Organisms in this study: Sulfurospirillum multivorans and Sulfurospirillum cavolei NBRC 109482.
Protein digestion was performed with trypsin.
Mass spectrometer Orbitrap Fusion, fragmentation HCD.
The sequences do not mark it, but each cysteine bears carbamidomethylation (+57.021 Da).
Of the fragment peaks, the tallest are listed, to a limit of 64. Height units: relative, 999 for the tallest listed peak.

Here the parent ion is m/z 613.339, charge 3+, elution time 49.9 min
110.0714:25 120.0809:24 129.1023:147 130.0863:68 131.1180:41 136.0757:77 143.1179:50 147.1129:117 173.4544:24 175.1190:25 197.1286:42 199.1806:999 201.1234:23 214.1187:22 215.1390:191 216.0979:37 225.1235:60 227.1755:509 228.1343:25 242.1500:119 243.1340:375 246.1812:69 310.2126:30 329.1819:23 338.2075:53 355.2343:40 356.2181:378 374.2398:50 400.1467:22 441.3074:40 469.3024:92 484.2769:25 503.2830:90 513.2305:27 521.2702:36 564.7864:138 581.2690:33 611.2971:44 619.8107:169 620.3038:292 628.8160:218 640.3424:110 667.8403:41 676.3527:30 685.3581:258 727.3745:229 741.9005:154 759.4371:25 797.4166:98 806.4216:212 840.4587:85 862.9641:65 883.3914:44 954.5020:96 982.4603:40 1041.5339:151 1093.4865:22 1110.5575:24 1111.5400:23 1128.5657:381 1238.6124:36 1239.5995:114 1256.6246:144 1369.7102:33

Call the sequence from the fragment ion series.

Taking the precursor at m/z 613.339 with its charge of 3+, we get a neutral mass of 1836.995 Da.

In the y series, reading runs from the C-terminus and begins at water plus a proton (19.018):
y1 147.1129: +128.0951 = K
y2 246.1812: +99.0683 = V
y3 374.2398: +128.0586 = Q
y4 503.2830: +129.0432 = E
y5 640.3424: +137.0594 = H
y6 727.3745: +87.0321 = S
y7 840.4587: +113.0842 = L/I
y8 954.5020: +114.0433 = N
y9 1041.5339: +87.0319 = S
y10 1128.5657: +87.0318 = S
y11 1256.6246: +128.0589 = Q
y12 1369.7102: +113.0856 = L/I
The last y ion falls 468.29 short of MH+, which corresponds to an unassigned stretch

b fragments, read from the N-terminus, starting with one proton (1.007):
b2 227.1755: +226.1682 = a gap consistent with L/I + L/I
b3 356.2181: +129.0426 = E
b4 469.3024: +113.0843 = L/I

These steps get as far as [gap 226.1682]ELLQSSNLSHEQVK, leaving the gaps open. L stands for leucine or isoleucine, which have the same mass.

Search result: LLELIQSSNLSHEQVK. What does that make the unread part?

226.1682: LL, 226.168 by calculation
Calculated mass 1836.995 Da; observed 1836.995 Da.

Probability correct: 99%
Ion assignments: 147.1129 is y1; 246.1812 is y2; 374.2398 is y3; 503.2830 is y4; 640.3424 is y5; 727.3745 is y6; 840.4587 is y7; 954.5020 is y8; 1041.5339 is y9; 521.2702 is y9²⁺; 1128.5657 is y10; 564.7864 is y10²⁺; 1256.6246 is y11; 628.8160 is y11²⁺; 1369.7102 is y12; 685.3581 is y12²⁺; 741.9005 is y13²⁺; 806.4216 is y14²⁺; 862.9641 is y15²⁺; 227.1755 is b2; 356.2181 is b3; 469.3024 is b4; 129.1023 is y1-H2O; 130.0863 is y1-NH3; 1110.5575 is y10-H2O; 1111.5400 is y10-NH3; 1238.6124 is y11-H2O; 1239.5995 is y11-NH3; 619.8107 is y11-H2O²⁺; 620.3038 is y11-NH3²⁺; 676.3527 is y12-H2O²⁺; 797.4166 is y14-H2O²⁺; 338.2075 is b3-H2O; 199.1806 is a2; 441.3074 is a4; 201.1234 is int. LS; 215.1390 is int. LE-CO; 216.0979 is int. QS; 225.1235 is int. LE-H2O; 228.1343 is int. NL; 242.1500 is int. IQ; 243.1340 is int. LE; 329.1819 is int. IQS; 355.2343 is int. LIQ; 484.2769 is int. ELIQ; 110.0714 is H immonium